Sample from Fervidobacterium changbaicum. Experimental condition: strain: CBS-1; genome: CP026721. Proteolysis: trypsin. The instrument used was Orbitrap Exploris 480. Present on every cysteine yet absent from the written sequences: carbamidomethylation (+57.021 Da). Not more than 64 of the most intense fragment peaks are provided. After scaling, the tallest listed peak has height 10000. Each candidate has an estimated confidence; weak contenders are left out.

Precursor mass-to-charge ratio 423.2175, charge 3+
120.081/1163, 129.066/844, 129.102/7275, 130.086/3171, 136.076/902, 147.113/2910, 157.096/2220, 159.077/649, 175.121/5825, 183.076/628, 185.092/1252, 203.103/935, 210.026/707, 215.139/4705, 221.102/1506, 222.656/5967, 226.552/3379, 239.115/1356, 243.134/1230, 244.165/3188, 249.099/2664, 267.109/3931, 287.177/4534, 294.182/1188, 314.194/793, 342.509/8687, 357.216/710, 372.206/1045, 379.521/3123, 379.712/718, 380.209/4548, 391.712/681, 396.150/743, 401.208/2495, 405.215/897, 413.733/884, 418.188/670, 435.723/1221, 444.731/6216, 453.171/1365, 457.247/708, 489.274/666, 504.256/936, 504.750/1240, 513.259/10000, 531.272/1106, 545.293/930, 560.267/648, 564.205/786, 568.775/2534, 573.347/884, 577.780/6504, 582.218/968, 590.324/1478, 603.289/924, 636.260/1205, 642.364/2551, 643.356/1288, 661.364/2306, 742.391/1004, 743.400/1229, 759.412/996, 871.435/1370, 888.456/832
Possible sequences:
  IEHEADELRR, more likely than not, 80%
  IEHEADEIRR, less likely, 15%
The sequence fits with Ile and with Leu.
Measured neutral mass: 1266.631 Da
Annotated peaks under the best match: {"y1": 175.121, "a2": 215.139, "y3^2+": 222.656, "int. EH-CO": 239.115, "b2": 243.134, "int. EH-H2O": 249.099, "int. EH": 267.109, "y4^2+": 287.177, "y2-NH3": 314.194, "y8^3+": 342.509, "y6^2+": 380.209, "int. EHE": 396.150, "y7-H2O^2+": 435.723, "y7^2+": 444.731, "int. HEAD": 453.171, "y8-H2O^2+": 504.256, "y8-NH3^2+": 504.750, "y8^2+": 513.259, "y9-H2O^2+": 568.775, "y4": 573.347, "y9^2+": 577.780, "y6-NH3": 742.391, "y6": 759.412, "y7-NH3": 871.435, "y7": 888.456}